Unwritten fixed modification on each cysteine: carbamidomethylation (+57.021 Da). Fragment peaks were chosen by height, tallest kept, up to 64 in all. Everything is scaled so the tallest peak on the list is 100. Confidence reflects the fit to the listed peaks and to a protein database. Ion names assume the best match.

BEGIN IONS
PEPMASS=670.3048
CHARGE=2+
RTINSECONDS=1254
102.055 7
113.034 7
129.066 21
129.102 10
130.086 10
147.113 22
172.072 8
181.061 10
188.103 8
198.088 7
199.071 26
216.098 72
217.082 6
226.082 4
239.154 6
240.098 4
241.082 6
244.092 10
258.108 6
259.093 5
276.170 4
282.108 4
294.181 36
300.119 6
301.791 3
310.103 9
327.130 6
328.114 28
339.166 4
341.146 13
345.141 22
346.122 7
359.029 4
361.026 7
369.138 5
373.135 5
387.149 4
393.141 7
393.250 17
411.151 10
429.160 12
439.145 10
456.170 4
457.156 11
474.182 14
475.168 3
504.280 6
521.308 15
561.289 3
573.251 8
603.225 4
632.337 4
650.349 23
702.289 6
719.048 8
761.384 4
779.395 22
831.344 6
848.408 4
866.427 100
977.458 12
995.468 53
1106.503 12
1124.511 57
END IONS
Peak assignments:
ion	m/z
y1	147.113
y2	294.181
y3	393.250
y4	521.308
y5	650.349
y6	779.395
y7	866.427
y8	995.468
y9	1124.511
b2	216.098
b3	345.141
b4	474.182
y1-H2O	129.102
y1-NH3	130.086
y2-H2O	276.170
y4-NH3	504.280
y5-H2O	632.337
y6-H2O	761.384
y7-H2O	848.408
y8-H2O	977.458
y9-H2O	1106.503
b2-H2O	198.088
b2-NH3	199.071
b3-H2O	327.130
b3-NH3	328.114
b4-H2O	456.170
b4-NH3	457.156
a2	188.103
internal ES	217.082
internal NE-H2O	226.082
internal EQ-H2O	240.098
internal EE-H2O	241.082
internal NE	244.092
internal EQ	258.108
internal EE	259.093
internal EES	346.122
internal EEQ-H2O	369.138
internal NEE	373.135
internal EEQ	387.149
internal EESE	475.168
imm(E)	102.055
Suggested sequence: TNEESEEQVFK (99%)
Mods: none | Calculated mass: 1338.5939 Da | Precursor error: +0.8 ppm | Protein: RanBD1 domain-containing protein (SMACR_01879, A0A8S8ZYP0) | Protein's organism: Sordaria macrospora | Precursor neutral mass: 1338.595 Da | Order not fixed by the main ion series: T1-N2

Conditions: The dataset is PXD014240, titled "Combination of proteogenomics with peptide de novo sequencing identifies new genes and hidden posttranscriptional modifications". Sample source (organism): Sordaria macrospora. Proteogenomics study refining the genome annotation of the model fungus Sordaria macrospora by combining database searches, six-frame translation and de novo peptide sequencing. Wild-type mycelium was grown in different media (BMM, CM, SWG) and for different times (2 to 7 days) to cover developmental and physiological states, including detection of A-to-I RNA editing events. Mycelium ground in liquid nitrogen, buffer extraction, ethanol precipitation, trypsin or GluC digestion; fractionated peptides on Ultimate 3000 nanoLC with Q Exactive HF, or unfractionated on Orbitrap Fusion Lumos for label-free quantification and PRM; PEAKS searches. The peptides come from proteins digested with trypsin.